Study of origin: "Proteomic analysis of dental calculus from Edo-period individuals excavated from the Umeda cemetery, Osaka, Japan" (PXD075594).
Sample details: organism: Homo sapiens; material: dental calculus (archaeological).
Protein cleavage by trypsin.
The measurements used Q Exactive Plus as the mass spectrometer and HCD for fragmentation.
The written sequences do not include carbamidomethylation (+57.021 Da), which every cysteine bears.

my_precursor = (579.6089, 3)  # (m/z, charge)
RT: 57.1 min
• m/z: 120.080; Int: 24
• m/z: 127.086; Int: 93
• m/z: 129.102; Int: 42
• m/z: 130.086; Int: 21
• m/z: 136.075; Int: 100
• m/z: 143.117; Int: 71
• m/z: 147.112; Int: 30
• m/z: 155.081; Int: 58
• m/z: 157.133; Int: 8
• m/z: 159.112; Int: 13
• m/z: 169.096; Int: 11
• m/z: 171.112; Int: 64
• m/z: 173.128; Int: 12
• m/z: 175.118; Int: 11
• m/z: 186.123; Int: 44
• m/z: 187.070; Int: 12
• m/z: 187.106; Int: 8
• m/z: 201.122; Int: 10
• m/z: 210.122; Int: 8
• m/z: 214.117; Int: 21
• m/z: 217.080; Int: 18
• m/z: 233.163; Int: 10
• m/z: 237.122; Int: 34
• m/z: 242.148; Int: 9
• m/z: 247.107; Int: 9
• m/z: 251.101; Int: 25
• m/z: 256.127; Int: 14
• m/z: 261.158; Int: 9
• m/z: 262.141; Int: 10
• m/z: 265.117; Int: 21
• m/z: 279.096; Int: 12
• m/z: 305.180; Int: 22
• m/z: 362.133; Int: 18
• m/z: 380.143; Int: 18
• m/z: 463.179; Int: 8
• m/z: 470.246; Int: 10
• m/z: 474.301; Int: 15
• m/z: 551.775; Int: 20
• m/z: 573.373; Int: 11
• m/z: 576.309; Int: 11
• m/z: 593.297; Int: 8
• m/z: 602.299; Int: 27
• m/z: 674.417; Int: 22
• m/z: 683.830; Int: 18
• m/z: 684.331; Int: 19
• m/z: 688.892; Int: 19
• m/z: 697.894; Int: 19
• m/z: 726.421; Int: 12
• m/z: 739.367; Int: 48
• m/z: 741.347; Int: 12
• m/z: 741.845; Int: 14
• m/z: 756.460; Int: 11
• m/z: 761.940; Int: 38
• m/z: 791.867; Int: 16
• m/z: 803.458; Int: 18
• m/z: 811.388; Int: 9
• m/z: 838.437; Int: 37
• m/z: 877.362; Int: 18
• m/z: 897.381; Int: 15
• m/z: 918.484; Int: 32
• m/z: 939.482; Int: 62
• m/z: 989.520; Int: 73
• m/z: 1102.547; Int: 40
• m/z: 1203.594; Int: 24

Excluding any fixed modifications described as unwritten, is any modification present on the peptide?
Nope.

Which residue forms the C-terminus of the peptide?
Lysine, written K.

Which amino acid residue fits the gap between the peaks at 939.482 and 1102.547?
Between the peaks lies a gap of 163.065, matching tyrosine (Y), for which the residue mass is 163.063.

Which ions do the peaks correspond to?
129.102: y1-H2O+ | 130.086: y1-NH3+ | 136.075: immonium Y | 147.112: y1+ | 187.070: b2+ | 256.127: a3+ | 305.180: y3+ | 470.246: y8++ | 551.775: y9++ | 576.309: y5+ | 593.297: y10-H2O++ | 602.299: y10++ | 683.830: y11++ | 684.331: y11++ M+1 | 739.367: y6+ | 838.437: y7+ | 939.482: y8+ | 1102.547: y9+ | 1203.594: y10+

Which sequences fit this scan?
EGPSYTYTVYRDGTK
Estimated confidence: very high, 99%

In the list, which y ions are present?
y1, y3, y5, y6, y7, y8, y9, y10 and y11.

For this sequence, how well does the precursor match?
The calculated m/z is 579.6091, so the error is -0.3 ppm.

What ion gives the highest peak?
m/z 136.075 represents immonium Y, namely the immonium ion of tyrosine.

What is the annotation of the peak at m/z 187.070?
Identity of m/z 187.070: b2+ - the first 2 residues (EG), charge 1+.